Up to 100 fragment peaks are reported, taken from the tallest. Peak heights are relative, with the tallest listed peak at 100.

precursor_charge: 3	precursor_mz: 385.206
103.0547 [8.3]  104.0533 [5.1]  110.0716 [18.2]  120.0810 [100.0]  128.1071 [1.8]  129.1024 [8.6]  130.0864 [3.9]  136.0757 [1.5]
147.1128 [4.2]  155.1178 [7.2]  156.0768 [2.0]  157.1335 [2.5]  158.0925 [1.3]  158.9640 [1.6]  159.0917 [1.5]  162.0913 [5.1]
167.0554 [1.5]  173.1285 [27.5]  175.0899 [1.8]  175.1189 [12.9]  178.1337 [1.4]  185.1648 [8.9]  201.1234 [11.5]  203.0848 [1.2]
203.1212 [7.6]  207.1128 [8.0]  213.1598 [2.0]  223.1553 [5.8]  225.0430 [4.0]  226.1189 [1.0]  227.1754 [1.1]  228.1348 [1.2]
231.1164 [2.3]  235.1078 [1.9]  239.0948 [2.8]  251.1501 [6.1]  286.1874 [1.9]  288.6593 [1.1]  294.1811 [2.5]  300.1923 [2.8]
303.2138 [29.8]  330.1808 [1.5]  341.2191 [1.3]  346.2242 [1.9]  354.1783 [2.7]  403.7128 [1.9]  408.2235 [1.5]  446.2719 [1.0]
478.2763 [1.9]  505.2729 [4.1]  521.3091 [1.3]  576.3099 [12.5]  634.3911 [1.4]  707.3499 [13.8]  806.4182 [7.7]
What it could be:
- LVSFMESGKR 0.99
Monoisotopic mass: 1152.5961 Da; Intensity explained: 54%; Bonds covered: 7 of 9; Protein: RCG31884 (rCG_31884, A6JN39); Residues: 74-83; Measured neutral mass: 1152.596 Da
Peak assignments:
120.08	Imm-F
303.21	y2+
707.35	b6+
175.12	y1+
576.31	y5+
185.16	a2+
207.11	int(SF-CO)
104.05	Imm-M
300.19	b3+
354.18	y6++
213.16	b2+
235.11	int(SF)
286.19	y2-NH3+
158.09	y1-NH3+
288.66	y5++

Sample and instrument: The sample analysed here came from Rattus norvegicus. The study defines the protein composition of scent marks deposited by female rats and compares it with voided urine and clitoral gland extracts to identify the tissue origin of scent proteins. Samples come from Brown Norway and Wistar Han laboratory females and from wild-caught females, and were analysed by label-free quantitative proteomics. Recorded for this sample: method: nanoLC-MS/MS, data-dependent acquisition, label-free. Proteolytic enzyme: trypsin.